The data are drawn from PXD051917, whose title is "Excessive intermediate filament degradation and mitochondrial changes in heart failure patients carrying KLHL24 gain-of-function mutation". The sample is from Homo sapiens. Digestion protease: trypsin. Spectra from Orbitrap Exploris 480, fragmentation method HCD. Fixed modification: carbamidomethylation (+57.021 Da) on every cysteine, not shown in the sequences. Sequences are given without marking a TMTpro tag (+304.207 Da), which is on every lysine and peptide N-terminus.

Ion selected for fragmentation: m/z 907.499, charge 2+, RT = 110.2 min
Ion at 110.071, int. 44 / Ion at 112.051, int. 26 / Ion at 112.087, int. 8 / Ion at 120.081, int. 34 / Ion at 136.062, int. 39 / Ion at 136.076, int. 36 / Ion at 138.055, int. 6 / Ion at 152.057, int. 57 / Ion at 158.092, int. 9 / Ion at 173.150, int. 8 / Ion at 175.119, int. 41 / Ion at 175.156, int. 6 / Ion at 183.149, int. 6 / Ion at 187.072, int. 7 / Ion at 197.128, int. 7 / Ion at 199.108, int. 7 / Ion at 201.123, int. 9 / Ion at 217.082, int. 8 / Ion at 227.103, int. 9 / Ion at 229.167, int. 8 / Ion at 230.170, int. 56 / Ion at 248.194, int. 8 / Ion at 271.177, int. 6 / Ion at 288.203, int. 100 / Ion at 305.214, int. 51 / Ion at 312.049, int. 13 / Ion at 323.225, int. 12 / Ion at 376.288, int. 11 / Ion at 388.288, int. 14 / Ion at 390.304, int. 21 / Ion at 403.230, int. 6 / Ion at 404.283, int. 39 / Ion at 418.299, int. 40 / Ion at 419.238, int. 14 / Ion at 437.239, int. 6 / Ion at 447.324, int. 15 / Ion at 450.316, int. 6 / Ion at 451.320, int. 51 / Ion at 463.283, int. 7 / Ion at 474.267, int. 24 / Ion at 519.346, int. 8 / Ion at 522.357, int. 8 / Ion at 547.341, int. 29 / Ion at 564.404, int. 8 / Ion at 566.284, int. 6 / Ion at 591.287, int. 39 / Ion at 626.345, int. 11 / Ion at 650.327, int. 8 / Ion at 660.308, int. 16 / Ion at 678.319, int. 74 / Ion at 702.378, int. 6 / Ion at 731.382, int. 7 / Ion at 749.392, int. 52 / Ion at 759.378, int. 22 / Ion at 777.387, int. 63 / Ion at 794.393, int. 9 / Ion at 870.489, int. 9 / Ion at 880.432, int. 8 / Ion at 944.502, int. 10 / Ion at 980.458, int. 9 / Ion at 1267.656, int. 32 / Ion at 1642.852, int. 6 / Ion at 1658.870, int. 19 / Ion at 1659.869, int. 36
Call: IEPPEIELDADLR (prob. 99%)
Modifications: only the fixed ones | Chemical formula: C74[13C]7H133N17[15N]2O27 | Calculated monoisotopic mass: 1812.9794 Da | Explained intensity: 30% | Organism: Homo sapiens | Order taken from the database: P3-E5, I6-E7, L8-D9
Identified fragments:
Ion at 110.071, int. 44 "unknown" / Ion at 112.051, int. 26 "unknown" / Ion at 112.087, int. 8 "imm(R-NH3)" / Ion at 120.081, int. 34 "unknown" / Ion at 136.062, int. 39 "unknown" / Ion at 136.076, int. 36 "unknown" / Ion at 138.055, int. 6 "unknown" / Ion at 152.057, int. 57 "unknown" / Ion at 158.092, int. 9 "y_1-NH3" / Ion at 173.150, int. 8 "unknown" / Ion at 175.119, int. 41 "y_1" / Ion at 175.156, int. 6 "unknown" / Ion at 183.149, int. 6 "unknown" / Ion at 187.072, int. 7 "unknown" / Ion at 197.128, int. 7 "unknown" / Ion at 199.108, int. 7 "unknown" / Ion at 201.123, int. 9 "unknown" / Ion at 217.082, int. 8 "unknown" / Ion at 227.103, int. 9 "unknown" / Ion at 229.167, int. 8 "unknown" / Ion at 230.170, int. 56 "unknown" / Ion at 248.194, int. 8 "unknown" / Ion at 271.177, int. 6 "y_2-NH3" / Ion at 288.203, int. 100 "y_2" / Ion at 305.214, int. 51 "cleaved tag" / Ion at 312.049, int. 13 "unknown" / Ion at 323.225, int. 12 "unknown" / Ion at 376.288, int. 11 "unknown" / Ion at 388.288, int. 14 "unknown" / Ion at 390.304, int. 21 "a_1" / Ion at 403.230, int. 6 "y_3" / Ion at 404.283, int. 39 "unknown" / Ion at 418.299, int. 40 "b_1" / Ion at 419.238, int. 14 "unknown" / Ion at 437.239, int. 6 "internal-PPEI" / Ion at 447.324, int. 15 "unknown" / Ion at 450.316, int. 6 "unknown" / Ion at 451.320, int. 51 "unknown" / Ion at 463.283, int. 7 "unknown" / Ion at 474.267, int. 24 "y_4" / Ion at 519.346, int. 8 "a_2" / Ion at 522.357, int. 8 "unknown" / Ion at 547.341, int. 29 "b_2" / Ion at 564.404, int. 8 "unknown" / Ion at 566.284, int. 6 "internal-PPEIE" / Ion at 591.287, int. 39 "unknown" / Ion at 626.345, int. 11 "unknown" / Ion at 650.327, int. 8 "unknown" / Ion at 660.308, int. 16 "unknown" / Ion at 678.319, int. 74 "unknown" / Ion at 702.378, int. 6 "y_6" / Ion at 731.382, int. 7 "unknown" / Ion at 749.392, int. 52 "unknown" / Ion at 759.378, int. 22 "unknown" / Ion at 777.387, int. 63 "unknown" / Ion at 794.393, int. 9 "unknown" / Ion at 870.489, int. 9 "b_5" / Ion at 880.432, int. 8 "unknown" / Ion at 944.502, int. 10 "y_8" / Ion at 980.458, int. 9 "unknown" / Ion at 1267.656, int. 32 "y_11" / Ion at 1642.852, int. 6 "unknown" / Ion at 1658.870, int. 19 "unknown" / Ion at 1659.869, int. 36 "unknown"